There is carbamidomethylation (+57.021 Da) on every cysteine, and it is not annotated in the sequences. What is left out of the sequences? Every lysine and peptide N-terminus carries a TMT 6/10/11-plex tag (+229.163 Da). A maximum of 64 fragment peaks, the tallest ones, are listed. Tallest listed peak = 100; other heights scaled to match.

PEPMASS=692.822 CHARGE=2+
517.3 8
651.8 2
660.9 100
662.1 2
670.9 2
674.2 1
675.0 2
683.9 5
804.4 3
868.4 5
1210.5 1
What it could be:
1) ATDM[Oxidation]GTMQER | 0.40
2) ATDMGTM[Oxidation]QER | 0.20
3) other | 0.40
The fragments leave the site open.
Observed mass: 1383.629 Da
Ion assignments, taking the likeliest candidate: {"b3": 517.3, "y7": 868.4, "precursor-H2O^2": 683.9, "b6-H2O": 804.4, "b9": 1210.5}

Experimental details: Species: Rattus norvegicus. Recorded for this sample: strain: Han Wistar (RjHan:WI); time: 12 weeks on diet; diet: CDAA and CSAA animals mixed in one TMT plex. The proteins underwent trypsin digestion. Mass spectrometer: Orbitrap Fusion Lumos. Fragmentation method: CID. The fragment scans are low resolution (about ±0.5 m/z).